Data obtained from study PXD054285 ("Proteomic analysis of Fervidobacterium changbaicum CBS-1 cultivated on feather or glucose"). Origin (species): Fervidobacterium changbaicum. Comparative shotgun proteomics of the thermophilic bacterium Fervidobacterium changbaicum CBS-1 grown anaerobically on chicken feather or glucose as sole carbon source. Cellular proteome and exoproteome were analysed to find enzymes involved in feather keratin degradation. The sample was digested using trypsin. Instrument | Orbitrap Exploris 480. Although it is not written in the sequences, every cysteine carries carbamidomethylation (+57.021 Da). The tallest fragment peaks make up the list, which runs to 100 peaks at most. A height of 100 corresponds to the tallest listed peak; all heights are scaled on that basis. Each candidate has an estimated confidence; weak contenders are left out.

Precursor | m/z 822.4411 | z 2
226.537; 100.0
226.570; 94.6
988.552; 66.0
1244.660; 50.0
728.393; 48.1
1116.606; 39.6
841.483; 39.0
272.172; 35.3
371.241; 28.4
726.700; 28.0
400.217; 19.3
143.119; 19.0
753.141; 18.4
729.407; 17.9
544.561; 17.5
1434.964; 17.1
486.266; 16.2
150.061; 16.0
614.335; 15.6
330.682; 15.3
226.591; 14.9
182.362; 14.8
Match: GLTGAQQFILEDVPR 0.99
PTMs: none; Elemental formula: C73H118N20O23; Mass error: -0.1 ppm; Stretches of unproven order: G1-A5, L10-E11, P14-R15
Assigned peaks:
mz,ion
143.119,a2
272.172,y2
371.241,y3
400.217,b5
486.266,y4
728.393,y6
841.483,y7
988.552,y8
1116.606,y9
1244.660,y10